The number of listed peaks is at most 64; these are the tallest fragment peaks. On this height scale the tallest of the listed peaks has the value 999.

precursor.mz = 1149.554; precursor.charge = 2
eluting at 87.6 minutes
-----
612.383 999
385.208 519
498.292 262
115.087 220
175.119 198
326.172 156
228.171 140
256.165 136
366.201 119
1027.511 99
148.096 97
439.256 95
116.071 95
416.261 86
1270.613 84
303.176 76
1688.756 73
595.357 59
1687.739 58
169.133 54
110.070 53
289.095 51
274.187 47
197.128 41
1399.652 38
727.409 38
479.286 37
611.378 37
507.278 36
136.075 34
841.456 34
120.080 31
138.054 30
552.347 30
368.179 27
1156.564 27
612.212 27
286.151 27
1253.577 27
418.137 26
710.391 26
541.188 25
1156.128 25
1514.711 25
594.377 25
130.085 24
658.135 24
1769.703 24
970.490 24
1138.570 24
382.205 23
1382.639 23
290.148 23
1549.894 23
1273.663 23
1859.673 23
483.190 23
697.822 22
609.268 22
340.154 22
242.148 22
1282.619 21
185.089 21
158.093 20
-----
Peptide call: [Dimethyl]-NIELIC[Carbamidomethyl]QENEGENDPVLQR
Est. probability: 0.90
Alternatives: none
Modified residues: dimethylation on the N-terminus and carbamidomethylation on C6
Protein match: Microtubule-associated protein RP/EB family member 1 (Mapre1, Q61166)
Taxon: Mus musculus
Order not shown by the fragments: N1-I2, C6-Q7, P15-V16
Ions assigned: a1 115.087, y1-NH3 158.093, int(PV-CO) 169.133, y1 175.119, int(PV) 197.128, a2 228.171, int(LQ) 242.148, b2 256.165, y2-NH3 286.151, int(C[Carbamidomethyl]Q) 289.095, y2 303.176, b3-NH3 368.179, b3 385.208, y3 416.261, int(C[Carbamidomethyl]QE) 418.137, b4 498.292, y5-NH3 595.357, b5 611.378, y5 612.383, y6-NH3 710.391, y6 727.409, y7 841.456, y8 970.490, y9 1027.511, y10-H2O 1138.570, y10 1156.564, b10-H2O 1253.577, y11 1270.613, y12-NH3 1382.639, y12 1399.652, y14 1687.739, y14 M+1 1688.756

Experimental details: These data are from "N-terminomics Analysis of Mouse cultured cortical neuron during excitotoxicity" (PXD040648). The analysed material came from Mus musculus. Sample details: strain: C57BL/6; material: primary cortical neurons (embryonic, 7 days in vitro); medium: neurobasal medium with B27; extract: N-terminal peptide enrichment (TAILS); fraction: fraction 2. Cleavage enzyme: trypsin. Which instrument and fragmentation? LTQ Orbitrap and HCD.